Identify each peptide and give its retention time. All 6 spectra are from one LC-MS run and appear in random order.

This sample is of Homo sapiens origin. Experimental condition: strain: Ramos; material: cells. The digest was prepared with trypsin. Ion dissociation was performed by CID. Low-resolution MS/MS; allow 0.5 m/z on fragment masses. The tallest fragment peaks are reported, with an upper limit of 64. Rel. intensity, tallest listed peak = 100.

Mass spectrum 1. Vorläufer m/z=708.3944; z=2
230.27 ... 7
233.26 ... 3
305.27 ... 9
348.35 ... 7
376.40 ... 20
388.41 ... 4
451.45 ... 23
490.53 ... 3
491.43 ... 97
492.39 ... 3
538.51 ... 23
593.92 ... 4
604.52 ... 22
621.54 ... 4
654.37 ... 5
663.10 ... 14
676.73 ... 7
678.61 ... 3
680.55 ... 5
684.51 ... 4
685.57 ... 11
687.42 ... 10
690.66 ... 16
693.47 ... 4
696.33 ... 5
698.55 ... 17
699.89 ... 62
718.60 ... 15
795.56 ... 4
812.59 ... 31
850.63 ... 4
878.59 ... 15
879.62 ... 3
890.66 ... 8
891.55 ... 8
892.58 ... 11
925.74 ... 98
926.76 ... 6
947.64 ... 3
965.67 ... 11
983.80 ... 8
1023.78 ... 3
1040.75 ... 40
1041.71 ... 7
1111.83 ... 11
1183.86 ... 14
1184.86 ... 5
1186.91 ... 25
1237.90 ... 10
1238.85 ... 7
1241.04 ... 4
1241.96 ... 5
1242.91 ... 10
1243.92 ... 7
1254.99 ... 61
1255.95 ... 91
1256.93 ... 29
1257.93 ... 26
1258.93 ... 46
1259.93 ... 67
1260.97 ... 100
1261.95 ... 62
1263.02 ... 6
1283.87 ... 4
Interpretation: (tmtpro)-ADLNC(cam)SK(tmtpro) (0.99)
Peak labels:
230.27 ... 7 ?
233.26 ... 3 ?
305.27 ... 9 ?
348.35 ... 7 a1
376.40 ... 20 b1
388.41 ... 4 ?
451.45 ... 23 y1
490.53 ... 3 ?
491.43 ... 97 b2
492.39 ... 3 b2 M+1
538.51 ... 23 y2
593.92 ... 4 ?
604.52 ... 22 b3
621.54 ... 4 ?
654.37 ... 5 ?
663.10 ... 14 ?
676.73 ... 7 ?
678.61 ... 3 ?
680.55 ... 5 y3-H2O
684.51 ... 4 ?
685.57 ... 11 ?
687.42 ... 10 ?
690.66 ... 16 ?
693.47 ... 4 ?
696.33 ... 5 ?
698.55 ... 17 y3
699.89 ... 62 ?
718.60 ... 15 b4
795.56 ... 4 y4-NH3
812.59 ... 31 y4
850.63 ... 4 a5
878.59 ... 15 b5
879.62 ... 3 b5 M+1
890.66 ... 8 ?
891.55 ... 8 ?
892.58 ... 11 ?
925.74 ... 98 y5
926.76 ... 6 y5 M+1
947.64 ... 3 b6-H2O
965.67 ... 11 b6
983.80 ... 8 ?
1023.78 ... 3 ?
1040.75 ... 40 y6
1041.71 ... 7 y6 M+1
1111.83 ... 11 ?
1183.86 ... 14 ?
1184.86 ... 5 ?
1186.91 ... 25 ?
1237.90 ... 10 ?
1238.85 ... 7 ?
1241.04 ... 4 ?
1241.96 ... 5 ?
1242.91 ... 10 ?
1243.92 ... 7 ?
1254.99 ... 61 ?
1255.95 ... 91 ?
1256.93 ... 29 ?
1257.93 ... 26 ?
1258.93 ... 46 ?
1259.93 ... 67 ?
1260.97 ... 100 ?
1261.95 ... 62 ?
1263.02 ... 6 ?
1283.87 ... 4 ?
RT (min): 20.0

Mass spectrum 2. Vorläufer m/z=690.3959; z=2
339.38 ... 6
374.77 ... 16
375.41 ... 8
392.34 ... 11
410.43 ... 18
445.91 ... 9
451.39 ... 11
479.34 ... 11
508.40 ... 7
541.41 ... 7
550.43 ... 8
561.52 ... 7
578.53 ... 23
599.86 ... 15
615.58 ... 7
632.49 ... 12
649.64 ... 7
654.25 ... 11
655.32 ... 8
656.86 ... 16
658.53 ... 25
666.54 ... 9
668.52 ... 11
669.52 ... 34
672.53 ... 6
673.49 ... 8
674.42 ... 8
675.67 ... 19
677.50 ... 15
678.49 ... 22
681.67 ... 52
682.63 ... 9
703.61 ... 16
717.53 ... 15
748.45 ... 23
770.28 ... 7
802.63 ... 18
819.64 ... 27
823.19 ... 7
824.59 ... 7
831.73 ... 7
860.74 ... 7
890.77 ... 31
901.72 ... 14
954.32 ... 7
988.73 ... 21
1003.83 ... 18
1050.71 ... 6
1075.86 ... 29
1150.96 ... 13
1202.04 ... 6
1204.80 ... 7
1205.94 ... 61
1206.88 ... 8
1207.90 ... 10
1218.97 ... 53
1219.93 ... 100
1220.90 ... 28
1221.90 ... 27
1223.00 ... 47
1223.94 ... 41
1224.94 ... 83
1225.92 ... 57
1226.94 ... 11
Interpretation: (tmtpro)-SSVVAAALSDR (0.99)
Peak labels:
339.38 ... 6 ?
374.77 ... 16 ?
375.41 ... 8 ?
392.34 ... 11 b1
410.43 ... 18 ?
445.91 ... 9 ?
451.39 ... 11 a2 or y9 2+
479.34 ... 11 b2
508.40 ... 7 ?
541.41 ... 7 ?
550.43 ... 8 a3
561.52 ... 7 y5
578.53 ... 23 b3
599.86 ... 15 ?
615.58 ... 7 y6-NH3
632.49 ... 12 y6
649.64 ... 7 a4
654.25 ... 11 ?
655.32 ... 8 ?
656.86 ... 16 ?
658.53 ... 25 ?
666.54 ... 9 ?
668.52 ... 11 ?
669.52 ... 34 ?
672.53 ... 6 ?
673.49 ... 8 ?
674.42 ... 8 ?
675.67 ... 19 ?
677.50 ... 15 b4
678.49 ... 22 ?
681.67 ... 52 p-H2O 2+
682.63 ... 9 ?
703.61 ... 16 y7
717.53 ... 15 ?
748.45 ... 23 ?
770.28 ... 7 ?
802.63 ... 18 y8
819.64 ... 27 b6
823.19 ... 7 ?
824.59 ... 7 ?
831.73 ... 7 ?
860.74 ... 7 ?
890.77 ... 31 b7
901.72 ... 14 y9
954.32 ... 7 ?
988.73 ... 21 y10
1003.83 ... 18 b8
1050.71 ... 6 ?
1075.86 ... 29 ?
1150.96 ... 13 ?
1202.04 ... 6 ?
1204.80 ... 7 ?
1205.94 ... 61 b10
1206.88 ... 8 b10 M+1
1207.90 ... 10 ?
1218.97 ... 53 ?
1219.93 ... 100 ?
1220.90 ... 28 ?
1221.90 ... 27 ?
1223.00 ... 47 ?
1223.94 ... 41 ?
1224.94 ... 83 ?
1225.92 ... 57 ?
1226.94 ... 11 ?
RT (min): 45.5

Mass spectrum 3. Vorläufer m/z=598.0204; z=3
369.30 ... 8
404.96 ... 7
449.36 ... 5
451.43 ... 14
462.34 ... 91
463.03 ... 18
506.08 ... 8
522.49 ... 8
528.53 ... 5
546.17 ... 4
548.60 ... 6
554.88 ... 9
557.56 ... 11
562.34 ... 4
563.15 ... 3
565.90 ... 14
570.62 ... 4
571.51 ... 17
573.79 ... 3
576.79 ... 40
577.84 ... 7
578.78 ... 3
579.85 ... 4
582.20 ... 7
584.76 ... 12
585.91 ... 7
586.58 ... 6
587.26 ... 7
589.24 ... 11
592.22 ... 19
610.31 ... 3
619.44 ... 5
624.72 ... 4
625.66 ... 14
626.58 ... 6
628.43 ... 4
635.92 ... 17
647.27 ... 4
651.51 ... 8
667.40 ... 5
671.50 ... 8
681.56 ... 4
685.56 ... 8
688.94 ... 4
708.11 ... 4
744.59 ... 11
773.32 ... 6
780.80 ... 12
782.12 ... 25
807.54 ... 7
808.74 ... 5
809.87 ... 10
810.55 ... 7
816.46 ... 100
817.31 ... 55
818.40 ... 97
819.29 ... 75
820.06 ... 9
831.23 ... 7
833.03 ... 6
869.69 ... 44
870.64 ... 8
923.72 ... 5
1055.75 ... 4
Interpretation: (tmtpro)-K(tmtpro)ADSMEAK(tmtpro) (0.99)
Peak labels:
369.30 ... 8 ?
404.96 ... 7 ?
449.36 ... 5 ?
451.43 ... 14 y1
462.34 ... 91 b3 2+
463.03 ... 18 ?
506.08 ... 8 b4 2+
522.49 ... 8 y2
528.53 ... 5 y7 2+
546.17 ... 4 ?
548.60 ... 6 ?
554.88 ... 9 ?
557.56 ... 11 ?
562.34 ... 4 ?
563.15 ... 3 ?
565.90 ... 14 ?
570.62 ... 4 ?
571.51 ... 17 b5 2+
573.79 ... 3 ?
576.79 ... 40 ?
577.84 ... 7 ?
578.78 ... 3 ?
579.85 ... 4 ?
582.20 ... 7 ?
584.76 ... 12 ?
585.91 ... 7 ?
586.58 ... 6 ?
587.26 ... 7 ?
589.24 ... 11 ?
592.22 ... 19 p-H2O 3+
610.31 ... 3 ?
619.44 ... 5 ?
624.72 ... 4 ?
625.66 ... 14 ?
626.58 ... 6 ?
628.43 ... 4 ?
635.92 ... 17 b6 2+
647.27 ... 4 ?
651.51 ... 8 y3
667.40 ... 5 ?
671.50 ... 8 b7 2+
681.56 ... 4 ?
685.56 ... 8 ?
688.94 ... 4 ?
708.11 ... 4 ?
744.59 ... 11 ?
773.32 ... 6 ?
780.80 ... 12 ?
782.12 ... 25 ?
807.54 ... 7 ?
808.74 ... 5 ?
809.87 ... 10 ?
810.55 ... 7 ?
816.46 ... 100 ?
817.31 ... 55 ?
818.40 ... 97 ?
819.29 ... 75 ?
820.06 ... 9 ?
831.23 ... 7 ?
833.03 ... 6 ?
869.69 ... 44 y5
870.64 ... 8 y5 M+1
923.72 ... 5 b3
1055.75 ... 4 y7
RT (min): 17.5

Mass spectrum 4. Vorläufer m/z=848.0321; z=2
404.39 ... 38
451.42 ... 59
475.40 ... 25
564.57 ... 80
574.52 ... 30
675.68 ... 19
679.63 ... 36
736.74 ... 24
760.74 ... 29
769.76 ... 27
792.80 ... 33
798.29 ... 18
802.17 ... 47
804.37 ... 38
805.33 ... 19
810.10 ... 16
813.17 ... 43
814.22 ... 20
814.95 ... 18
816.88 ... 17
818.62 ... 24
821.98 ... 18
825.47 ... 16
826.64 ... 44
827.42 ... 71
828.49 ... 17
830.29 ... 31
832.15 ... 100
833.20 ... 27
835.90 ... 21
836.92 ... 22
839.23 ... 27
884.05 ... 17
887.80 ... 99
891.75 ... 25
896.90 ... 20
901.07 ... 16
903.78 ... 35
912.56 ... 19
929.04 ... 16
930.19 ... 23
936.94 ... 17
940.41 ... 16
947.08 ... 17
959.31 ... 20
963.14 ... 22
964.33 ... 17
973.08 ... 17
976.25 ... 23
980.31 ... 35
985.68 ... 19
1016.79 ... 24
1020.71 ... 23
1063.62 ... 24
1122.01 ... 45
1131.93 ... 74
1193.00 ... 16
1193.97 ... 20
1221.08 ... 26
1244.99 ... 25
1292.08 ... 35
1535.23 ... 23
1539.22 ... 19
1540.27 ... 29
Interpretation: (tmtpro)-VAVTEVIDLK(tmtpro) (0.99)
Peak labels:
404.39 ... 38 b1
451.42 ... 59 y1
475.40 ... 25 b2
564.57 ... 80 y2
574.52 ... 30 b3
675.68 ... 19 b4
679.63 ... 36 y3
736.74 ... 24 ?
760.74 ... 29 ?
769.76 ... 27 ?
792.80 ... 33 y4
798.29 ... 18 ?
802.17 ... 47 ?
804.37 ... 38 ?
805.33 ... 19 ?
810.10 ... 16 ?
813.17 ... 43 ?
814.22 ... 20 ?
814.95 ... 18 ?
816.88 ... 17 ?
818.62 ... 24 ?
821.98 ... 18 ?
825.47 ... 16 ?
826.64 ... 44 ?
827.42 ... 71 ?
828.49 ... 17 ?
830.29 ... 31 ?
832.15 ... 100 ?
833.20 ... 27 ?
835.90 ... 21 ?
836.92 ... 22 ?
839.23 ... 27 p-H2O 2+
884.05 ... 17 ?
887.80 ... 99 ?
891.75 ... 25 y5
896.90 ... 20 ?
901.07 ... 16 ?
903.78 ... 35 b6
912.56 ... 19 ?
929.04 ... 16 ?
930.19 ... 23 ?
936.94 ... 17 ?
940.41 ... 16 ?
947.08 ... 17 ?
959.31 ... 20 ?
963.14 ... 22 ?
964.33 ... 17 ?
973.08 ... 17 ?
976.25 ... 23 ?
980.31 ... 35 ?
985.68 ... 19 ?
1016.79 ... 24 b7
1020.71 ... 23 y6
1063.62 ... 24 ?
1122.01 ... 45 y7
1131.93 ... 74 b8
1193.00 ... 16 ?
1193.97 ... 20 ?
1221.08 ... 26 y8
1244.99 ... 25 b9
1292.08 ... 35 y9
1535.23 ... 23 ?
1539.22 ... 19 ?
1540.27 ... 29 ?
RT (min): 101.5

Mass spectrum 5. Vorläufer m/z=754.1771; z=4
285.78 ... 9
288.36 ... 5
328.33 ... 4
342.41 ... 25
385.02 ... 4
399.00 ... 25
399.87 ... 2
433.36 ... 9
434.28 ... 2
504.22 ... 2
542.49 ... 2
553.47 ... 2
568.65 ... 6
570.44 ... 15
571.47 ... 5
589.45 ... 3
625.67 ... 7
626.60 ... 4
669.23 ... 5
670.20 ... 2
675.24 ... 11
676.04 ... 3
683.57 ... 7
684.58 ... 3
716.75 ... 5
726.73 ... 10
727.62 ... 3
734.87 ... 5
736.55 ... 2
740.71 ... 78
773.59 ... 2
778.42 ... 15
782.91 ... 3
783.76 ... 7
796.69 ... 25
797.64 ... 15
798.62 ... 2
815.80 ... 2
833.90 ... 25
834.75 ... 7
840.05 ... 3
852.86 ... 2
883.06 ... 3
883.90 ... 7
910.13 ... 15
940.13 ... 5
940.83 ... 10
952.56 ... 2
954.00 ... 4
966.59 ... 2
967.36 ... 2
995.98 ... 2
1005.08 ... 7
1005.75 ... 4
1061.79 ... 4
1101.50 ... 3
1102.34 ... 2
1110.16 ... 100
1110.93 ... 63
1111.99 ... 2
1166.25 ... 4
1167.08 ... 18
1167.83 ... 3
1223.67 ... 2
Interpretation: (tmtpro)-QHIIPLENVTIDSIK(tmtpro)DEGDLR (0.99)
Peak labels:
285.78 ... 9 b2 2+
288.36 ... 5 y2
328.33 ... 4 ?
342.41 ... 25 b3 2+
385.02 ... 4 ?
399.00 ... 25 b4 2+
399.87 ... 2 ?
433.36 ... 9 b1
434.28 ... 2 b1 M+1
504.22 ... 2 ?
542.49 ... 2 ?
553.47 ... 2 b2-NH3
568.65 ... 6 ?
570.44 ... 15 b2
571.47 ... 5 ?
589.45 ... 3 y5
625.67 ... 7 ?
626.60 ... 4 ?
669.23 ... 5 ?
670.20 ... 2 ?
675.24 ... 11 b9 2+
676.04 ... 3 ?
683.57 ... 7 b3
684.58 ... 3 b3 M+1
716.75 ... 5 ?
726.73 ... 10 y10 2+
727.62 ... 3 ?
734.87 ... 5 ?
736.55 ... 2 ?
740.71 ... 78 ?
773.59 ... 2 ?
778.42 ... 15 ?
782.91 ... 3 ?
783.76 ... 7 ?
796.69 ... 25 b4
797.64 ... 15 b4 M+1
798.62 ... 2 ?
815.80 ... 2 ?
833.90 ... 25 y12 2+
834.75 ... 7 ?
840.05 ... 3 ?
852.86 ... 2 ?
883.06 ... 3 ?
883.90 ... 7 ?
910.13 ... 15 ?
940.13 ... 5 ?
940.83 ... 10 ?
952.56 ... 2 ?
954.00 ... 4 ?
966.59 ... 2 ?
967.36 ... 2 ?
995.98 ... 2 ?
1005.08 ... 7 ?
1005.75 ... 4 ?
1061.79 ... 4 ?
1101.50 ... 3 ?
1102.34 ... 2 ?
1110.16 ... 100 ?
1110.93 ... 63 ?
1111.99 ... 2 ?
1166.25 ... 4 y18 2+
1167.08 ... 18 ?
1167.83 ... 3 ?
1223.67 ... 2 ?
RT (min): 92.0

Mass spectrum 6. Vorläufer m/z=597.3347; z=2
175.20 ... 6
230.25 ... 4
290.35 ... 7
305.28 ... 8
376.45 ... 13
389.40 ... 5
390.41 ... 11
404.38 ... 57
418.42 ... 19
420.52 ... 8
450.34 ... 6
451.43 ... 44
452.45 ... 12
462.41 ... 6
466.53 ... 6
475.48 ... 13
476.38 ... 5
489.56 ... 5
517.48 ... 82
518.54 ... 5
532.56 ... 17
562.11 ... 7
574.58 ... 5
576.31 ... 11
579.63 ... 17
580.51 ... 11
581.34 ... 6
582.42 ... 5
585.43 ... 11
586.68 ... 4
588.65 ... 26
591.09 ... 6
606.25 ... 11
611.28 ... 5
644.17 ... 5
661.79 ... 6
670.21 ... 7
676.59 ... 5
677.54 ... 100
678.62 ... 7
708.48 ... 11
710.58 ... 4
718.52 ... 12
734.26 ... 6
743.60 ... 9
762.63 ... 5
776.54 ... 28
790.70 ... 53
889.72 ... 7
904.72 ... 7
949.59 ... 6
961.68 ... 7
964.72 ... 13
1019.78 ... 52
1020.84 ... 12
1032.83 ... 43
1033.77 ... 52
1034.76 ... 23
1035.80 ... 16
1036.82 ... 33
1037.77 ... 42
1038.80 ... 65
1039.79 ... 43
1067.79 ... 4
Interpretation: (tmtpro)-IVSNWDR (0.85)
Peak labels:
175.20 ... 6 y1
230.25 ... 4 ?
290.35 ... 7 y2
305.28 ... 8 ?
376.45 ... 13 ?
389.40 ... 5 ?
390.41 ... 11 a1
404.38 ... 57 ?
418.42 ... 19 b1
420.52 ... 8 ?
450.34 ... 6 ?
451.43 ... 44 ?
452.45 ... 12 ?
462.41 ... 6 ?
466.53 ... 6 ?
475.48 ... 13 ?
476.38 ... 5 y3
489.56 ... 5 a2
517.48 ... 82 b2
518.54 ... 5 b2 M+1
532.56 ... 17 ?
562.11 ... 7 ?
574.58 ... 5 ?
576.31 ... 11 ?
579.63 ... 17 ?
580.51 ... 11 ?
581.34 ... 6 ?
582.42 ... 5 ?
585.43 ... 11 ?
586.68 ... 4 ?
588.65 ... 26 p-H2O 2+
591.09 ... 6 ?
606.25 ... 11 ?
611.28 ... 5 ?
644.17 ... 5 ?
661.79 ... 6 ?
670.21 ... 7 ?
676.59 ... 5 ?
677.54 ... 100 y5
678.62 ... 7 y5 M+1
708.48 ... 11 ?
710.58 ... 4 ?
718.52 ... 12 b4
734.26 ... 6 ?
743.60 ... 9 ?
762.63 ... 5 ?
776.54 ... 28 y6
790.70 ... 53 ?
889.72 ... 7 ?
904.72 ... 7 b5
949.59 ... 6 ?
961.68 ... 7 ?
964.72 ... 13 ?
1019.78 ... 52 b6
1020.84 ... 12 b6 M+1
1032.83 ... 43 ?
1033.77 ... 52 ?
1034.76 ... 23 ?
1035.80 ... 16 ?
1036.82 ... 33 ?
1037.77 ... 42 ?
1038.80 ... 65 ?
1039.79 ... 43 ?
1067.79 ... 4 ?
RT (min): 38.1